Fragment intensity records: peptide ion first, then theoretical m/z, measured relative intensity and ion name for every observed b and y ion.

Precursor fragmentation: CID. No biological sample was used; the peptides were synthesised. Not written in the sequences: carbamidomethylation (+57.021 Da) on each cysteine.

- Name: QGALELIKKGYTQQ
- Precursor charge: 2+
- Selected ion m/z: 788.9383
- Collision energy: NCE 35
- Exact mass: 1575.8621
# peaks
1) mass_to_charge:257.124; h:83; annotation:b3
2) mass_to_charge:370.208; h:42; annotation:b4
3) mass_to_charge:376.183; h:83; annotation:y3
4) mass_to_charge:483.274; h:125; annotation:y8++
5) mass_to_charge:499.251; h:125; annotation:b5
6) mass_to_charge:539.246; h:83; annotation:y4
7) mass_to_charge:539.816; h:83; annotation:y9++
8) mass_to_charge:596.267; h:208; annotation:y5
9) mass_to_charge:601.351; h:83; annotation:b11++
10) mass_to_charge:604.338; h:83; annotation:y10++
11) mass_to_charge:612.335; h:83; annotation:b6
12) mass_to_charge:651.874; h:83; annotation:b12++
13) mass_to_charge:660.880; h:167; annotation:y11++
14) mass_to_charge:696.398; h:208; annotation:y12++
15) mass_to_charge:715.904; h:1000; annotation:b13++
16) mass_to_charge:724.362; h:542; annotation:y6
17) mass_to_charge:725.419; h:792; annotation:b7
18) mass_to_charge:852.457; h:625; annotation:y7
19) mass_to_charge:853.514; h:292; annotation:b8
20) mass_to_charge:965.541; h:458; annotation:y8
21) mass_to_charge:981.609; h:83; annotation:b9
22) mass_to_charge:1038.631; h:42; annotation:b10
23) mass_to_charge:1078.625; h:333; annotation:y9
24) mass_to_charge:1201.694; h:125; annotation:b11
25) mass_to_charge:1207.668; h:125; annotation:y10
26) mass_to_charge:1302.742; h:83; annotation:b12
27) mass_to_charge:1320.752; h:42; annotation:y11
28) mass_to_charge:1430.800; h:125; annotation:b13
$$$$

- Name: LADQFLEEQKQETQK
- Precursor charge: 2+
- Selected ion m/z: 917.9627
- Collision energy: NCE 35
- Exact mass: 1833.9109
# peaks
1) mass_to_charge:275.171; h:43; annotation:y2
2) mass_to_charge:300.155; h:43; annotation:b3
3) mass_to_charge:376.219; h:266; annotation:y3
4) mass_to_charge:428.214; h:106; annotation:b4
5) mass_to_charge:445.241; h:32; annotation:y7++
6) mass_to_charge:505.262; h:277; annotation:y4
7) mass_to_charge:509.762; h:21; annotation:y8++
8) mass_to_charge:574.283; h:11; annotation:y9++
9) mass_to_charge:575.282; h:255; annotation:b5
10) mass_to_charge:601.806; h:43; annotation:b10++
11) mass_to_charge:630.825; h:64; annotation:y10++
12) mass_to_charge:633.320; h:426; annotation:y5
13) mass_to_charge:665.836; h:32; annotation:b11++
14) mass_to_charge:688.366; h:181; annotation:b6
15) mass_to_charge:704.359; h:170; annotation:y11++
16) mass_to_charge:730.357; h:43; annotation:b12++
17) mass_to_charge:761.415; h:500; annotation:y6
18) mass_to_charge:768.389; h:691; annotation:y12++
19) mass_to_charge:780.881; h:53; annotation:b13++
20) mass_to_charge:817.409; h:202; annotation:b7
21) mass_to_charge:825.902; h:575; annotation:y13++
22) mass_to_charge:844.910; h:74; annotation:b14++
23) mass_to_charge:861.421; h:138; annotation:y14++
24) mass_to_charge:889.474; h:532; annotation:y7
25) mass_to_charge:946.452; h:202; annotation:b8
26) mass_to_charge:1018.516; h:840; annotation:y8
27) mass_to_charge:1074.510; h:234; annotation:b9
28) mass_to_charge:1147.559; h:1000; annotation:y9
29) mass_to_charge:1202.605; h:149; annotation:b10
30) mass_to_charge:1260.643; h:787; annotation:y10
31) mass_to_charge:1330.664; h:266; annotation:b11
32) mass_to_charge:1407.711; h:319; annotation:y11
33) mass_to_charge:1459.706; h:383; annotation:b12
34) mass_to_charge:1535.770; h:11; annotation:y12
35) mass_to_charge:1560.754; h:181; annotation:b13
36) mass_to_charge:1650.797; h:11; annotation:y13
37) mass_to_charge:1688.813; h:64; annotation:b14
$$$$

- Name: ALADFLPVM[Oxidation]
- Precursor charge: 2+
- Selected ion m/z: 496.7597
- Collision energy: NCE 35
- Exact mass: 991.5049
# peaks
1) mass_to_charge:166.053; h:80; annotation:y1
2) mass_to_charge:185.128; h:10; annotation:b2
3) mass_to_charge:256.166; h:10; annotation:b3
4) mass_to_charge:362.174; h:820; annotation:y3
5) mass_to_charge:371.193; h:50; annotation:b4
6) mass_to_charge:475.258; h:850; annotation:y4
7) mass_to_charge:518.261; h:700; annotation:b5
8) mass_to_charge:622.327; h:50; annotation:y5
9) mass_to_charge:631.345; h:1000; annotation:b6
10) mass_to_charge:728.398; h:20; annotation:b7
11) mass_to_charge:737.354; h:30; annotation:y6
12) mass_to_charge:808.391; h:60; annotation:y7
13) mass_to_charge:827.466; h:120; annotation:b8
$$$$

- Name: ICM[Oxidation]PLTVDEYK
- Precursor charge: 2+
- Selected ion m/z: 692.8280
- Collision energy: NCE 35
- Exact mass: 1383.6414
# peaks
1) mass_to_charge:274.122; h:330; annotation:b2
2) mass_to_charge:310.176; h:50; annotation:y2
3) mass_to_charge:421.157; h:130; annotation:b3
4) mass_to_charge:439.219; h:30; annotation:y3
5) mass_to_charge:518.210; h:20; annotation:b4
6) mass_to_charge:554.246; h:120; annotation:y4
7) mass_to_charge:556.271; h:210; annotation:y9++
8) mass_to_charge:631.294; h:80; annotation:b5
9) mass_to_charge:636.286; h:460; annotation:y10++
10) mass_to_charge:653.314; h:90; annotation:y5
11) mass_to_charge:732.342; h:30; annotation:b6
12) mass_to_charge:754.362; h:190; annotation:y6
13) mass_to_charge:831.410; h:40; annotation:b7
14) mass_to_charge:867.446; h:30; annotation:y7
15) mass_to_charge:946.437; h:40; annotation:b8
16) mass_to_charge:964.499; h:1000; annotation:y8
17) mass_to_charge:1075.480; h:30; annotation:b9
18) mass_to_charge:1111.534; h:550; annotation:y9
19) mass_to_charge:1238.543; h:10; annotation:b10
$$$$

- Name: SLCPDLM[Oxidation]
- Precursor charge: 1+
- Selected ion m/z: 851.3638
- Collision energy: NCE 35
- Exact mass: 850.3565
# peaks
1) mass_to_charge:279.137; h:40; annotation:y2
2) mass_to_charge:361.154; h:20; annotation:b3
3) mass_to_charge:491.217; h:1000; annotation:y4
4) mass_to_charge:573.234; h:70; annotation:b5
5) mass_to_charge:651.248; h:450; annotation:y5
6) mass_to_charge:686.318; h:400; annotation:b6
$$$$

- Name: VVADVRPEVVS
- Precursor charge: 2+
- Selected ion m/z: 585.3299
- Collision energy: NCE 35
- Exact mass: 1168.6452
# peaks
1) mass_to_charge:199.144; h:60; annotation:b2
2) mass_to_charge:205.118; h:40; annotation:y2
3) mass_to_charge:270.181; h:10; annotation:b3
4) mass_to_charge:385.208; h:40; annotation:b4
5) mass_to_charge:433.740; h:40; annotation:b8++
6) mass_to_charge:483.274; h:430; annotation:b9++
7) mass_to_charge:484.277; h:60; annotation:b5
8) mass_to_charge:486.261; h:20; annotation:y9++
9) mass_to_charge:530.282; h:80; annotation:y5
10) mass_to_charge:532.809; h:1000; annotation:b10++
11) mass_to_charge:535.796; h:20; annotation:y10++
12) mass_to_charge:640.378; h:100; annotation:b6
13) mass_to_charge:686.383; h:70; annotation:y6
14) mass_to_charge:785.452; h:50; annotation:y7
15) mass_to_charge:866.473; h:70; annotation:b8
16) mass_to_charge:900.479; h:40; annotation:y8
17) mass_to_charge:965.541; h:390; annotation:b9
18) mass_to_charge:971.516; h:270; annotation:y9
19) mass_to_charge:1064.610; h:20; annotation:b10
$$$$

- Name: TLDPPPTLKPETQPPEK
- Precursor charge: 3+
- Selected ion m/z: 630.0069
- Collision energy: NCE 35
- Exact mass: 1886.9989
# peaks
1) mass_to_charge:187.108; h:60; annotation:y3++
2) mass_to_charge:215.139; h:70; annotation:b2
3) mass_to_charge:330.166; h:80; annotation:b3
4) mass_to_charge:731.401; h:50; annotation:y13++
5) mass_to_charge:779.927; h:1000; annotation:y14++
6) mass_to_charge:828.410; h:10; annotation:y7
7) mass_to_charge:837.441; h:770; annotation:y15++
$$$$

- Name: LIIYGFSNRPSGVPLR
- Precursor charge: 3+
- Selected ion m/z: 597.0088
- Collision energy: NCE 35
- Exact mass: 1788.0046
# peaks
1) mass_to_charge:227.175; h:100; annotation:b2
2) mass_to_charge:340.259; h:50; annotation:b3
3) mass_to_charge:441.269; h:10; annotation:y8++
4) mass_to_charge:498.291; h:40; annotation:y9++
5) mass_to_charge:503.323; h:40; annotation:b4
6) mass_to_charge:532.798; h:40; annotation:b9++
7) mass_to_charge:541.807; h:50; annotation:y10++
8) mass_to_charge:560.344; h:20; annotation:b5
9) mass_to_charge:615.341; h:100; annotation:y11++
10) mass_to_charge:643.852; h:230; annotation:y12++
11) mass_to_charge:707.413; h:20; annotation:b6
12) mass_to_charge:725.430; h:580; annotation:y7
13) mass_to_charge:781.926; h:1000; annotation:y14++
14) mass_to_charge:794.445; h:10; annotation:b7
15) mass_to_charge:838.468; h:30; annotation:y15++
$$$$